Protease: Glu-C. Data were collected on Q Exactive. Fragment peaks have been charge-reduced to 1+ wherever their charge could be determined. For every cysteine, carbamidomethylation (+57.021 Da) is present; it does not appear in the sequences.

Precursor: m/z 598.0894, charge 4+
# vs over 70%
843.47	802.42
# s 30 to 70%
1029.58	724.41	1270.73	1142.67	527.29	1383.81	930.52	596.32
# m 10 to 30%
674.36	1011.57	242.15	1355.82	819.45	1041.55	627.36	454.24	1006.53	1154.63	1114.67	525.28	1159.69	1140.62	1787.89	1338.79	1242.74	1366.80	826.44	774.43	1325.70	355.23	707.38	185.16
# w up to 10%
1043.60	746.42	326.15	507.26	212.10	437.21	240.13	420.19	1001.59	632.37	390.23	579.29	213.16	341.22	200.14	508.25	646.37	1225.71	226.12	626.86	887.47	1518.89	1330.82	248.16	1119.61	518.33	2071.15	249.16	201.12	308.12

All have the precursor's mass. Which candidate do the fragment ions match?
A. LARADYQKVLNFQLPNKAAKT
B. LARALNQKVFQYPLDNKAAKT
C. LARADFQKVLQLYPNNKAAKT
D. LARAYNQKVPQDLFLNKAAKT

C, LARADFQKVLQLYPNNKAAKT.

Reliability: confident, 99%
Peak identities: [(248.16, "y2"), (390.23, "y4"), (518.33, "y5"), (632.37, "y6"), (746.42, "y7"), (843.47, "y8"), (1006.53, "y9"), (1119.61, "y10"), (527.29, "b5"), (674.36, "b6"), (802.42, "b7"), (930.52, "b8"), (1029.58, "b9"), (1142.67, "b10"), (1270.73, "b11"), (1383.81, "b12"), (2071.15, "b18"), (826.44, "y8-NH3"), (1011.57, "b9-H2O"), (626.86, "b11-H2O++"), (627.36, "b11-NH3++"), (1366.80, "b12-NH3"), (646.37, "a6"), (1001.59, "a9"), (1114.67, "a10"), (1242.74, "a11"), (1355.82, "a12"), (185.16, "int(VL-CO)"), (200.14, "int(KA)"), (212.10, "int(PN)"), (213.16, "int(VL)"), (242.15, "int(LQ)"), (326.15, "int(PNN)"), (341.22, "int(VLQ)"), (355.23, "int(LQL)"), (454.24, "int(PNNK)"), (525.28, "int(PNNKA)"), (596.32, "int(PNNKAA)")]